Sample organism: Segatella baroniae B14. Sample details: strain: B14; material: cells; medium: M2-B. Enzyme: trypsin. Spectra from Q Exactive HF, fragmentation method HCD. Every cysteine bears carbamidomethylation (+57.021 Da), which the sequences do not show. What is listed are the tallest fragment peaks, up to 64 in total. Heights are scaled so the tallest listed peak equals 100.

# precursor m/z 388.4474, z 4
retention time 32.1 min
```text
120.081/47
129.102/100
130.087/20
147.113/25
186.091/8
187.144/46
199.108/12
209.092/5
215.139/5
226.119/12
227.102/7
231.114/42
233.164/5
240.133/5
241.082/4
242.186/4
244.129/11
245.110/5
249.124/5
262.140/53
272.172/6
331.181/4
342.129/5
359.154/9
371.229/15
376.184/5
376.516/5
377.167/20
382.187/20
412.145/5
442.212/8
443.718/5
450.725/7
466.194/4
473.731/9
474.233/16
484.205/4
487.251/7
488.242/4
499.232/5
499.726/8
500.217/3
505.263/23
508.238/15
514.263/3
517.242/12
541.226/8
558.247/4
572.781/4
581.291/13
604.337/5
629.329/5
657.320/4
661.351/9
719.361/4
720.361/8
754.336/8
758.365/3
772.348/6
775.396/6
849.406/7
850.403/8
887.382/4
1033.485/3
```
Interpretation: EFIKEENGVKDDK
Reliability: 99%
Modifications: none
Intensity explained: 59%
Cleavages seen: 9 of 12
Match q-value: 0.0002
Protein match: Exo-poly-alpha-D-galacturonosidase (PBR_0309, D8E084)
Measured neutral mass: 1549.760 Da
Stretches of unproven order: E1-I3
Fragment annotation: y1-H2O+ = 129.102, y2+ = 262.140, immonium F = 120.081, y1+ = 147.113, y4+ = 505.263, y3+ = 377.167, y1-NH3+ = 130.087, b8++ = 474.233, y9-H2O++ = 508.238, internal-IKE = 371.229, y10++ = 581.291, y9++ = 517.242, y2-H2O+ = 244.129, y3-H2O+ = 359.154, y6+ = 661.351, y4-H2O+ = 487.251, y7+ = 775.396, b5-H2O+ = 629.329, y2-NH3+ = 245.110, y5+ = 604.337, a2+ = 249.124, y8-H2O++ = 443.718, y6++ = 331.181, y10-NH3++ = 572.781, internal-IK = 242.186, b6-H2O+ = 758.365, y9+ = 1033.485